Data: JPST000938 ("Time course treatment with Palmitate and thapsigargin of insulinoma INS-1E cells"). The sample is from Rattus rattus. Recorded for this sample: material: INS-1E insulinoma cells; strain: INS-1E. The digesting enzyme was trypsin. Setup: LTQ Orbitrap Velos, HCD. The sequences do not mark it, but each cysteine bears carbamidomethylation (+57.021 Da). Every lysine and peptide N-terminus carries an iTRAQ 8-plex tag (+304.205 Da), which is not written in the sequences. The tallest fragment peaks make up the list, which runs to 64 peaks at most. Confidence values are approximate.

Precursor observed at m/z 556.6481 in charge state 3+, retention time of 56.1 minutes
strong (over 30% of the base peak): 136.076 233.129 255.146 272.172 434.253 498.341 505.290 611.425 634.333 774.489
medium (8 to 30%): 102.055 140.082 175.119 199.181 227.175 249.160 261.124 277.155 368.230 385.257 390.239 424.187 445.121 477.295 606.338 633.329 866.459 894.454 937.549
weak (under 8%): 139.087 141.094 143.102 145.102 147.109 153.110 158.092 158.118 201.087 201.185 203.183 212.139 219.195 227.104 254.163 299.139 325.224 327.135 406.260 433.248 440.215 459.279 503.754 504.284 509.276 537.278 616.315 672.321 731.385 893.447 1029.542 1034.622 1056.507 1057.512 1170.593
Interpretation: EAEPYYLLLPR (prob. 99%)
Bond coverage: 10 of 10; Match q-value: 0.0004; Source protein: Autophagy protein 5 (Atg5, Q3MQ06); Precursor neutral mass: 1666.922 Da
Ions assigned:
mz,ion
175.119,y1 +R
272.172,y2 +P
385.257,y3 +L
498.341,y4 +L
611.425,y5 +L
774.489,y6 +Y
937.549,y7 +Y
1034.622,y8 +P
434.253,b1 +E
505.290,b2 +A
634.333,b3 +E
731.385,b4 +P
894.454,b5 +Y
1057.512,b6 +Y
1170.593,b7 +L
158.092,y1-17
254.163,y2-18
255.146,y2-17
368.230,y3-17
616.315,b3-18
406.260,a1
477.295,a2
606.338,a3
866.459,a5
199.181,int. LL-28
201.087,int. AE
227.104,int. EP
227.175,int. LL
233.129,int. PY-28
249.160,int. YL-28
261.124,int. PY
277.155,int. YL
299.139,int. YY-28
327.135,int. YY
390.239,int. YLL
424.187,int. PYY
440.215,int. YYL
537.278,int. PYYL
102.055,Imm-E
136.076,Imm-Y